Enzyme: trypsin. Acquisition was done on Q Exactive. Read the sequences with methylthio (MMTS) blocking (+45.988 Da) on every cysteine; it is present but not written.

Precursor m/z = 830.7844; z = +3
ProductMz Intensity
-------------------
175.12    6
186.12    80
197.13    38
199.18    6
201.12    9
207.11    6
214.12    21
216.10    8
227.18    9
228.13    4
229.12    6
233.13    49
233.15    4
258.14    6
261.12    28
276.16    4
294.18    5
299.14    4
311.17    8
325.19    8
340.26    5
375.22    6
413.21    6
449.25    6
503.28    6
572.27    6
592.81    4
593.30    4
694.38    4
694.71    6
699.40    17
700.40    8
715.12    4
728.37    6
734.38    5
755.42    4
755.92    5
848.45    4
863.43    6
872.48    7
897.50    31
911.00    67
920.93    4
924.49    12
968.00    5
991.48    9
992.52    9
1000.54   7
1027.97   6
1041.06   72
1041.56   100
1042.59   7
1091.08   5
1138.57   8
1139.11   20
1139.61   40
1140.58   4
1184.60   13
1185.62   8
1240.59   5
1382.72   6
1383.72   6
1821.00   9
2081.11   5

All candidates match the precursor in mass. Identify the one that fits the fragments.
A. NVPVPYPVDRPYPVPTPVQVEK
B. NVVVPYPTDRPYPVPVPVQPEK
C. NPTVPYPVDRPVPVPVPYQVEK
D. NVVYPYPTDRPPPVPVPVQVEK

NVPVPYPVDRPYPVPTPVQVEK, candidate A.

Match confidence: 0.99
Peak identities:
276.16,y2+ +EK
375.22,y3+ +V
503.28,y4+ +Q
699.40,y6+ +PV
897.50,y8+ +PT
449.25,y8++
755.42,y13++
1821.00,y16+ +PVD
911.00,y16++
992.52,y17++ +Y
2081.11,y18+ +P
1041.06,y18++
1139.11,y20++ +PV
214.12,b2+ +NV
311.17,b3+ +P
258.14,y2-H2O+
186.12,a2+
197.13,internal VP
201.12,internal VE-CO
228.13,internal VQ
229.12,internal VE
233.13,internal PY-CO
261.12,internal PY
294.18,internal PVP
325.19,internal PVQ
572.27,internal PYPVD
728.37,internal PYPVDR
755.92,y13++ M+1
1041.56,y18++ M+1
1139.61,y20++ M+1